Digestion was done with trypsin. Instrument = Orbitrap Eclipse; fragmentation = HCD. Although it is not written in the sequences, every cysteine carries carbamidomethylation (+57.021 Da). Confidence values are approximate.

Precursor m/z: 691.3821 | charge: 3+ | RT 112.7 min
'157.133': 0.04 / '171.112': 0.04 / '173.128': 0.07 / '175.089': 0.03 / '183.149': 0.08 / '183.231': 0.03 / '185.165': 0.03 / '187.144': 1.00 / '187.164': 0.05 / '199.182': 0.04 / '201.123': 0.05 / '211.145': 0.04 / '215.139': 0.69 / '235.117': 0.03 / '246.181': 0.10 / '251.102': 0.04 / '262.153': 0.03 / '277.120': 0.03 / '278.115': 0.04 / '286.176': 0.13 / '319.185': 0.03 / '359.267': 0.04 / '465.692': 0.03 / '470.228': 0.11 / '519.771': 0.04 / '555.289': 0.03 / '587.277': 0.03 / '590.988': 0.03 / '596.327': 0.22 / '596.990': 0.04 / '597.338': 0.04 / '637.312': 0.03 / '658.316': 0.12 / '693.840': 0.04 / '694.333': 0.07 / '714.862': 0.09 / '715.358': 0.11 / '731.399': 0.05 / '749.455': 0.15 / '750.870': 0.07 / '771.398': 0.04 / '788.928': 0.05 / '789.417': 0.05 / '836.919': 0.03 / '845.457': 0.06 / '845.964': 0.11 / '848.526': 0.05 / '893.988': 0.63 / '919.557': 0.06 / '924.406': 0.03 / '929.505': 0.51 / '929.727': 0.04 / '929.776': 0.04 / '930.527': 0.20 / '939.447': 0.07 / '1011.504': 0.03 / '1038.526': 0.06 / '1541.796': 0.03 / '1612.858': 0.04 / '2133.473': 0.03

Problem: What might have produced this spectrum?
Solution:
1. TLAPLDREEQAVYNLLVK	99%

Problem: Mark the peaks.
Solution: int AV at 171.11 | int PL-CO at 183.15 | a2 at 187.14 | int PL at 211.15 | b2 at 215.14 | y2 at 246.18 | int YN at 278.12 | b3 at 286.18 | y3 at 359.27 | y15^3 at 596.33 | y12^2 at 731.40 | y6 at 749.46 | y13^2 at 788.93 | y14^2 at 845.46 | y14^2 iso1 at 845.96 | y7 at 848.53 | y15^2 at 893.99 | y8 at 919.56 | y16^2 at 929.51